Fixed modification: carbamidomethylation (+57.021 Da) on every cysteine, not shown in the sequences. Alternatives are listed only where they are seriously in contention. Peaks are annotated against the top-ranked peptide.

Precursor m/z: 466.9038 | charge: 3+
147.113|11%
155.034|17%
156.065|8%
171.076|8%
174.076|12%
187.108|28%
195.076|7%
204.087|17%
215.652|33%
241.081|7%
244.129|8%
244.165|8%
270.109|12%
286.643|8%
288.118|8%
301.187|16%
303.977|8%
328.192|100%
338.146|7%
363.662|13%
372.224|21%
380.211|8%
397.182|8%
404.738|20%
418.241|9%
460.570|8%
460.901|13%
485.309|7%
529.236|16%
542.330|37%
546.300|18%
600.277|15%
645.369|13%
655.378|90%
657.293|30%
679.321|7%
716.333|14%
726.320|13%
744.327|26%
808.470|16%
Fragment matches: 147.113: y(1)+, 244.165: y(2)+, 301.187: y(3)+, 372.224: y(4)+, 485.309: y(5)+, 542.330: y(6)+, 655.378: y(7)+, 328.192: y(7)++, 529.236: b(5)+, 600.277: b(6)+, 657.293: b(7)+, 744.327: b(8)+, 726.320: b(8)-H2O+, 363.662: b(8)-H2O++, 716.333: a(8)+, 460.901: prec-H2O+++, 171.076: P[Oxidation]G internal
Candidate peptides:
1. GERGEAGSP[Oxidation]GIAGPK, probability 0.90
PTMs: oxidation on P9; Mass error: -0.2 ppm; Bonds covered: 10 of 14; From protein: Collagen alpha-1(III) chain (COL3A1, P04258); Residues: 291-305; Organism: Bos taurus; Measured neutral mass: 1397.690 Da; Residues the ladder does not order: G1-E5

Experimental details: The sample originates from Bos taurus. Sample conditions: material: testes parenchyma. The protease here was trypsin. Instrument and fragmentation method: Q Exactive, HCD.